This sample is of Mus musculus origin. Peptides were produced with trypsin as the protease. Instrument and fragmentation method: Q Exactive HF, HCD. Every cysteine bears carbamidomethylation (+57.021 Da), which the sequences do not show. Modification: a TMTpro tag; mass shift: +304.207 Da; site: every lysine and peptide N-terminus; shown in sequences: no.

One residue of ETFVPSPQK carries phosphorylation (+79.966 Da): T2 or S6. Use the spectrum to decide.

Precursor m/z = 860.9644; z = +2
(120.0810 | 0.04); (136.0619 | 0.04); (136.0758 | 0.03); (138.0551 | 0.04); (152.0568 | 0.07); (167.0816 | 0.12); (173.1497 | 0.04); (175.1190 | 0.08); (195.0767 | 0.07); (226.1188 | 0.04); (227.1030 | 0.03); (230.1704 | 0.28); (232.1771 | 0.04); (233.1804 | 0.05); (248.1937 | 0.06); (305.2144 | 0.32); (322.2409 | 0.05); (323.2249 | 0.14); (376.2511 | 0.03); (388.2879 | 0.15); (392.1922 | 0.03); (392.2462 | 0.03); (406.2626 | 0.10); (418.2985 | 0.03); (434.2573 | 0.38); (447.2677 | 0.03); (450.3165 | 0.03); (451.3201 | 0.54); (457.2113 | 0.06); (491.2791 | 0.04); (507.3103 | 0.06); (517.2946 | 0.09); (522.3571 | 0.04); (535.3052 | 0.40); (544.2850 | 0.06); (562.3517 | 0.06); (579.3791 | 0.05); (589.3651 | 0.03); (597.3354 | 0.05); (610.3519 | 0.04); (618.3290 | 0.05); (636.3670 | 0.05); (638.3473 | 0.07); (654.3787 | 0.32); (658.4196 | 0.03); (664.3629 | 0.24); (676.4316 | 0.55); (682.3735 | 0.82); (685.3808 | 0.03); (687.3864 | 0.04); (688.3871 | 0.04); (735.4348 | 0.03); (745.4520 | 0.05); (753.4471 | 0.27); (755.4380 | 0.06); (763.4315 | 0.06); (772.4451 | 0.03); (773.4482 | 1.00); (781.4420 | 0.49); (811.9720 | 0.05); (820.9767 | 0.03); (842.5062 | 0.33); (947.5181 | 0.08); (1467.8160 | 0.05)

The ions b2+ at 535.3052, b3+ at 682.3735 and b4+ at 781.4420 fit S6 and not T2. The position is S6, as in ETFVPS(ph)PQK.

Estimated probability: 99%
Annotated peaks:
  451.3201 y1+
  579.3791 y2+
  676.4316 y3+
  434.2573 b1+
  535.3052 b2+
  682.3735 b3+
  781.4420 b4+
  562.3517 y2-NH3+
  658.4196 y3-H2O+
  745.4520 y4-H3PO4+
  842.5062 y5-H3PO4+
  517.2946 b2-H2O+
  664.3629 b3-H2O+
  763.4315 b4-H2O+
  947.5181 b6-H3PO4+
  406.2626 a1+
  507.3103 a2+
  654.3787 a3+
  753.4471 a4+
  811.9720 precursor-H3PO4++
  226.1188 internal PQ
  120.0810 Imm-F
  305.2144 cleaved tag